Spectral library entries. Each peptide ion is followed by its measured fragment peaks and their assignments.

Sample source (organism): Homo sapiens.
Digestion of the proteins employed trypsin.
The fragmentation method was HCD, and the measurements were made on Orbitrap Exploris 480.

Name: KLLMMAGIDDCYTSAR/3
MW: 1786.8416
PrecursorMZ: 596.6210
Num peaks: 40
120.081 27
129.102 100
130.086 9
136.076 27 Y immonium
138.055 6
143.118 10
147.113 11
159.092 9
175.119 13 y1
183.149 6
185.165 5
199.107 6
199.181 6
200.139 7
201.124 4
227.103 9
228.470 14
233.130 8
242.186 6 b2
261.124 7
333.190 9 y3
356.143 10
434.235 20 y4
469.228 7
483.767 4
568.291 5
617.346 5 b5
700.303 11 y6
721.395 5
745.409 16 b7
746.404 4
763.449 7
764.458 9
773.408 16
815.327 11 y7
930.354 17 y8
931.338 6
978.527 11
1077.595 7
1319.724 5
Conf.: 99%

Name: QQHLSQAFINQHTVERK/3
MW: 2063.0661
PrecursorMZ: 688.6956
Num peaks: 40
120.081 34 F immonium
129.102 100 y1-H2O
136.076 37
146.093 15
175.119 26
216.134 22
223.156 17 int(HL-CO)
228.470 32
239.115 25 b2-H2O
251.151 19 int(HL)
377.155 37 b3-NH3
388.194 20 b7-H2O 2+
506.273 17 y8 2+
603.322 21 y15 3+
632.372 43 y5
634.325 16
639.995 17
640.317 19
655.845 16
656.348 21
671.338 23
671.858 25 y11 2+
672.104 21
677.019 25
682.691 34 precursor-H2O 3+
683.025 63 precursor-NH3 3+
697.351 20
756.030 21
756.378 26
769.428 39 y6
770.416 19 y13-H2O 2+
776.377 24 b7-NH3
779.411 41 y13 2+
835.953 17 y14 2+
897.478 17 y7
904.479 27 y15 2+
923.436 19 b8-NH3
1005.997 16
1011.530 44 y8
1124.596 19 y9
Conf.: 99%

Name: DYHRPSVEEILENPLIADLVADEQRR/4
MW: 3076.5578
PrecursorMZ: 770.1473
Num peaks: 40
120.081 13
136.076 13 Y immonium
175.119 12 y1
183.149 8
228.449 8
228.481 25
243.134 9 int(EI)
251.103 11 a2
418.207 8
492.729 17 b8 2+
493.773 28 y8 2+
499.278 15 y13 3+
525.940 15
543.252 10
557.251 100 b9 2+
572.259 9 b4
586.803 15 y10 2+
588.320 16 y4
599.795 12
613.793 38 b10 2+
643.345 22 y11 2+
670.338 14 b11 2+
699.889 15 y12 2+
734.861 9 b12 2+
748.415 93 y13 2+
752.403 25
782.922 8
805.435 54 y14 2+
810.918 16
860.948 10 y15-H2O 2+
861.448 16 y15-NH3 2+
869.958 56 y15 2+
875.442 9
926.499 43 y16 2+
983.033 8 y17 2+
983.542 11 y17 2+ M+1
984.452 10 b8
1113.494 52 b9
1226.579 22 b10
1339.666 7 b11
Conf.: 99%

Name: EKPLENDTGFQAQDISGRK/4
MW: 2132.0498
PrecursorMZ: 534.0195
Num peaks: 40
120.081 88 F immonium
129.102 100 y1-H2O
130.087 12 y1-NH3
131.082 27 int(TG-CO)
136.076 88
147.113 19 y1
159.076 19 int(TG)
175.119 13
177.102 21
183.149 22 int(PL-CO)
211.144 12 int(PL)
228.455 10
240.134 32 b2-H2O
244.165 10
249.160 18
322.141 18
437.745 10 y8 2+
447.268 33 y4
450.272 14 b4-H2O
455.210 15
492.764 18 y9-H2O 2+
493.260 26 y9-NH3 2+
501.773 12 y9 2+
560.352 18 y5
569.262 32
572.307 13
575.303 10 y10 2+
579.313 9 b5-H2O
603.816 27 y11 2+
626.312 10
633.264 43
654.343 13 y12 2+
675.376 34 y6
682.351 17
746.351 26
803.437 23 y7
845.407 11
874.468 30 y8
875.482 13
909.413 15
Conf.: 99%